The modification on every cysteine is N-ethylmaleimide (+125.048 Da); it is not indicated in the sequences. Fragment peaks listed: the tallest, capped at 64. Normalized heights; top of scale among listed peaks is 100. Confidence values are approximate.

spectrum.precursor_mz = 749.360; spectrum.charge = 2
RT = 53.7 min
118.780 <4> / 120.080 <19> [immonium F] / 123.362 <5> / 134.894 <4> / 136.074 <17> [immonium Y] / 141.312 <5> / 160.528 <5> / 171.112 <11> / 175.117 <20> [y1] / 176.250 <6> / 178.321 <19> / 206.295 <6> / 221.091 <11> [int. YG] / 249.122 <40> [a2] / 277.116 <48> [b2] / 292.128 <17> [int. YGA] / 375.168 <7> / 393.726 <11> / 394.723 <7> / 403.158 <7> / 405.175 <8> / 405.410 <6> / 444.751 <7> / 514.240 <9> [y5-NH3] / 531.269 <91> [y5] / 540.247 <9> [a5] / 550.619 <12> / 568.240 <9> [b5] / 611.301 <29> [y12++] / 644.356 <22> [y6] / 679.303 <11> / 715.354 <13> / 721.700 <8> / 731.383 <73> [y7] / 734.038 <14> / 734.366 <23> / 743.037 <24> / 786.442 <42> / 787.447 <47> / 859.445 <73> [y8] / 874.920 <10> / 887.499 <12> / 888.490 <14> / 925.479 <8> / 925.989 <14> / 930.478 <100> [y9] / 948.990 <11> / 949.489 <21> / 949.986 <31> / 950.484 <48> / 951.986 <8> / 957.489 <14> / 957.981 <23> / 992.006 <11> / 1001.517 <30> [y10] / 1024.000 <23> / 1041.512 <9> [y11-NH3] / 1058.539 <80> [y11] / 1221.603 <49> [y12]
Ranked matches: {"FEYGAAQSLPAGMR": "99%"}
Molecular formula: C66H100N18O20S
Cleavages seen: 9 of 13
Order taken from the database: F1-E2, P10-M13

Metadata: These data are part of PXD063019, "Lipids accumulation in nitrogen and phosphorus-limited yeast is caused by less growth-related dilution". Species in the dataset: Yarrowia lipolytica and Rhodotorula toruloides. Experimental condition: strain: IFO0880; material: cells; method: label-free data-dependent acquisition, Orbitrap Fusion Lumos. The digestion used trypsin. Acquired with HCD fragmentation.